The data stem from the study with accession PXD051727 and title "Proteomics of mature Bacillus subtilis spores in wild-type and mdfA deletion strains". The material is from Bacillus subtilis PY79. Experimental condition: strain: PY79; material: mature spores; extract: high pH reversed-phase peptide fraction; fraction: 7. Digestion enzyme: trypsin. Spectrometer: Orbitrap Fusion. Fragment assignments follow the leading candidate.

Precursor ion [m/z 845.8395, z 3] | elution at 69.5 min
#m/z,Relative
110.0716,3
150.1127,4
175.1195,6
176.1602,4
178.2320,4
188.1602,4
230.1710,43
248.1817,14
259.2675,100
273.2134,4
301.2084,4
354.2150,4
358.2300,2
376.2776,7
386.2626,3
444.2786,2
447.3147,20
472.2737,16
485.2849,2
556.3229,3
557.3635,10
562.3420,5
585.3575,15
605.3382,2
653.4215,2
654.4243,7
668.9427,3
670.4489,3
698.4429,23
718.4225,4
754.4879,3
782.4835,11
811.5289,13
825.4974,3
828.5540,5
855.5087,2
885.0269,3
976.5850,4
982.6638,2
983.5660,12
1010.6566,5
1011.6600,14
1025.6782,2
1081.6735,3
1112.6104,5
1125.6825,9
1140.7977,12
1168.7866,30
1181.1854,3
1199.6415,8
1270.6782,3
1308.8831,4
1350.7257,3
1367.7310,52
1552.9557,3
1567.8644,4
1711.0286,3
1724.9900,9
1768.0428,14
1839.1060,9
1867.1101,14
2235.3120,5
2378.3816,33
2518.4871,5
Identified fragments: y15 1367.7310; cleaved tag 230.1710; b7 1168.7866; b5 698.4429; b3 472.2737; b4 585.3575; b14 1768.0428; b15 1867.1101; b6 811.5289; a7 1140.7977; y11 983.5660; a4 557.3635; a15 1839.1060; y16 1724.9900; y13 1199.6415; y1 175.1195; y12 1112.6104; y21 2235.3120; y3-17 354.2150; b1 301.2084; a1 273.2134; y6 556.3229; y14 1270.6782; b13 1711.0286; a5 670.4489; b11 1552.9557; b9^2 668.9427; y9 825.4974; a3 444.2786; b2 358.2300; y5 485.2849
Candidate peptides:
  [TMT6plex]-AGNILLK[TMT6plex]PASEGTGVIAGGPVR	99%
Theoretical neutral mass: 2534.4950 Da; Explained intensity: 53%; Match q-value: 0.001; Organism: Bacillus subtilis; Peptide ends: one end was not made by the enzyme; Residues the ladder does not order: G12-T13, G18-V21